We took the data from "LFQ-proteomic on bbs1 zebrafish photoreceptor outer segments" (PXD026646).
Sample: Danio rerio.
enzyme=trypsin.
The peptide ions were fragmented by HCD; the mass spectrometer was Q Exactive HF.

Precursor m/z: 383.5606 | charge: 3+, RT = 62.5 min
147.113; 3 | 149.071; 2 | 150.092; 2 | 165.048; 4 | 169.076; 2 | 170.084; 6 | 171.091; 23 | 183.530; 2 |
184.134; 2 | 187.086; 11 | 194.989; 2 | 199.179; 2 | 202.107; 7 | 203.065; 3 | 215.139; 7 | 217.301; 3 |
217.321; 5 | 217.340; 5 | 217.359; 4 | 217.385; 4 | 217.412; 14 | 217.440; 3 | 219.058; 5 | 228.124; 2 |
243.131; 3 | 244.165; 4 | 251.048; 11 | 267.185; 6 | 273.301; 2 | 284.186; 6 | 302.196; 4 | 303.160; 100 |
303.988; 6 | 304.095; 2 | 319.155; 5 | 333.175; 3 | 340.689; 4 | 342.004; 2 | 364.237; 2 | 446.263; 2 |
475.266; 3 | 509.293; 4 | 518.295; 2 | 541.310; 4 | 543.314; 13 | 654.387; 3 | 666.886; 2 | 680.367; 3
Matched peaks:
147.113	y1 +K
333.175	y3 +GE
446.263	y4 +L
543.314	y5 +P
680.367	y6 +H
340.689	y6^2+
518.295	y9^2+ +ELL
243.131	b2 +LE
509.293	y9-H2O^2+
215.139	a2
Peptide call: LELLHPLGEK (90%)
Mods: none | Elemental formula: C53H89N13O15 | Calculated monoisotopic mass: 1147.6601 Da | Precursor error: -0.1 ppm | Explained intensity: 14% | Precursor neutral mass: 1147.660 Da